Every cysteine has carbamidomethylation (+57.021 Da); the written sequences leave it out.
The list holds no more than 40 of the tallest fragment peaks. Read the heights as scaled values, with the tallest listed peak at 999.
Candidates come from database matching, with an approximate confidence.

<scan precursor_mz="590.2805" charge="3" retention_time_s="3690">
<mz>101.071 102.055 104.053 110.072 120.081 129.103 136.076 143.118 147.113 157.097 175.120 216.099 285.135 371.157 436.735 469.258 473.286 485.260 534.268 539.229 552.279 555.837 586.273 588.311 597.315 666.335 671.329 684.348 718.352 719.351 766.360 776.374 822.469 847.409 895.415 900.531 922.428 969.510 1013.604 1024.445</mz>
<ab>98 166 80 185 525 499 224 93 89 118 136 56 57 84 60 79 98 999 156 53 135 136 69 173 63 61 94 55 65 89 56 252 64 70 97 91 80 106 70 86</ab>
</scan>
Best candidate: (+42.01)-AHTSLPSADAGMDAVQR (prob. 0.90)
Monoisotopic mass: 1767.8210 Da
Explained intensity: 29%
Bonds covered: 7 of 16
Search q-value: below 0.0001
Precursor neutral mass: 1767.820 Da
Residues the ladder does not order: A1-L5, P6-D9, A14-Q16
Ions assigned: Q immonium 101.071 | M immonium 104.053 | H immonium 110.072 | y1 175.120 | internal PSAD 371.157 | y4 473.286 | b5-H2O 534.268 | b5 552.279 | y5 588.311 | b7-H2O 718.352 | y6 719.351 | y7 776.374 | y8 847.409 | b9 922.428

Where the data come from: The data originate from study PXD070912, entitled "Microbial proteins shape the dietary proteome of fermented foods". Conditions of this sample: material: tempeh; extract: SDS lysate, S-Trap tryptic peptides. The protease used was trypsin. Setup: Orbitrap Exploris 480, HCD.